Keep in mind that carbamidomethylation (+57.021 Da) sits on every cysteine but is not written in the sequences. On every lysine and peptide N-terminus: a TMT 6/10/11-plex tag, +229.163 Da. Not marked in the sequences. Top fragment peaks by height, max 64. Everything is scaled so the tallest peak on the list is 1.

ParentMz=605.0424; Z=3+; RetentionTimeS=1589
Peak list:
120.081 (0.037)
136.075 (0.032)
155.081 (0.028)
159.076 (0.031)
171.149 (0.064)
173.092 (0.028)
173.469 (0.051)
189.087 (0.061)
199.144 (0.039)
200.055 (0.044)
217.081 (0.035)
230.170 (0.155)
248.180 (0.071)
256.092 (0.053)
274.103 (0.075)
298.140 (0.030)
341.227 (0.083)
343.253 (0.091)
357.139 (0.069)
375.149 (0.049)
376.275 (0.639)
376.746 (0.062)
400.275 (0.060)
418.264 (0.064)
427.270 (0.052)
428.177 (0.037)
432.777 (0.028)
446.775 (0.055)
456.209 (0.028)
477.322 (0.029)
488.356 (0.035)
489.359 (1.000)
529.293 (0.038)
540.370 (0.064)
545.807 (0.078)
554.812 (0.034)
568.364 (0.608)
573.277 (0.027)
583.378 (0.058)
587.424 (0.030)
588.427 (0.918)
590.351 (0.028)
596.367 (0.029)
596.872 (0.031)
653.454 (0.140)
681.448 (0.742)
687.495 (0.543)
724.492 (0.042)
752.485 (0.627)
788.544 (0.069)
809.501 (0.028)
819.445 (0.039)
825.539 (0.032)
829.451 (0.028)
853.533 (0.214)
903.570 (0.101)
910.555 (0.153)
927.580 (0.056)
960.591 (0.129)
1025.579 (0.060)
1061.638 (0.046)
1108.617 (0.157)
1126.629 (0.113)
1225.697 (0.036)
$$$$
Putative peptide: IGPALATGN(+0.98)TVVLK
Confidence: 99%
Mods: deamidation on N9 | Mass error: -4.0 ppm | Backbone bonds with an ion: 12 of 13 | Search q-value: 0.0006 | Taxon: Chaetomium thermophilum | Measured neutral mass: 1812.105 Da
Peak assignments:
ion	m/z
y1	376.275
y2	489.359
y3	588.427
y4	687.495
y5	788.544
y6	903.570
y7	960.591
y8	1061.638
b1	343.253
b2	400.275
b4	568.364
b5	681.448
b6	752.485
b7	853.533
b8	910.555
b9	1025.579
b10	1126.629
b11	1225.697
b10-H2O	1108.617
a4	540.370
a5	653.454
a6	724.492
a7	825.539
int(GP)	155.081
int(TG)	159.076
int(VV-CO)	171.149
int(AT)	173.092
int(N(+0.98)T-CO)	189.087
int(VV)	199.144
int(N(+0.98)T)	217.081
int(TGN(+0.98)-H2O)	256.092
int(TGN(+0.98))	274.103
int(TGN(+0.98)T)	375.149
tag ion	230.170

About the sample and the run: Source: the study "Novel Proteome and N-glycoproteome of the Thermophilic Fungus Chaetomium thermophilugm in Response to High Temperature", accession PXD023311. Sample source (organism): Thermochaetoides thermophila. Sample conditions: strain: CGMCC 3.17990; material: mycelium; medium: CCM medium; time: 3 days growth; temperature: 30, 50 and 55 °C mixed in one TMT set; fraction: 14. Digestion enzyme: trypsin. Instrument used: Q Exactive Plus. Fragmentation used: HCD.